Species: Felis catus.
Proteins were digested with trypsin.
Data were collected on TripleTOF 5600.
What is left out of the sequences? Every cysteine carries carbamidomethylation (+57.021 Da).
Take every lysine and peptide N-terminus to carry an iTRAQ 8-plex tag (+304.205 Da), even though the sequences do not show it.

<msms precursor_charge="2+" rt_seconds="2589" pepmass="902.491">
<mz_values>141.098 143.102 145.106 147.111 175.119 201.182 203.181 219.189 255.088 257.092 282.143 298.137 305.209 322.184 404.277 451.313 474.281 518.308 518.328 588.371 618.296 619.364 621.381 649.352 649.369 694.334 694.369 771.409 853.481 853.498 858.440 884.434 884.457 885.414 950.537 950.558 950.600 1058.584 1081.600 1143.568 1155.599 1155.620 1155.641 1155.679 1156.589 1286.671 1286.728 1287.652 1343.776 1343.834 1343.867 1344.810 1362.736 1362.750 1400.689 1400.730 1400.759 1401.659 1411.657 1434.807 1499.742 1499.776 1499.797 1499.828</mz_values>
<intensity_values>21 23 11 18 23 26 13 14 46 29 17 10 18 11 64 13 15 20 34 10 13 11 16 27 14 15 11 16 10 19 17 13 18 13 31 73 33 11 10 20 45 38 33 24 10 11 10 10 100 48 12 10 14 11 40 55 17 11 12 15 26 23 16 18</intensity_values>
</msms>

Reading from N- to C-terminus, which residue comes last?
That is arginine (R).

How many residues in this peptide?
13 residues.

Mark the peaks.
- y1, 175.12
- b1, 404.28
- y3, 474.28
- b2, 518.33
- a3, 621.38
- b3, 649.37
- y6, 771.41
- y7, 858.44
- y10, 1155.62
- y11, 1286.67
- y12, 1400.69

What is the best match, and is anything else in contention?
VNMPSLSPAELWR
Posterior probability: 99%
Alternative assignments: -

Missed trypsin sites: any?
No missed cleavages.

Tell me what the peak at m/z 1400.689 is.
The ion y12 gives the peak at m/z 1400.689; it corresponds to the last 12 residues (NMPSLSPAELWR), charge 1+.

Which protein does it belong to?
proline--tRNA ligase (PARS2, A0ABI7XYV7), residues 127 to 139.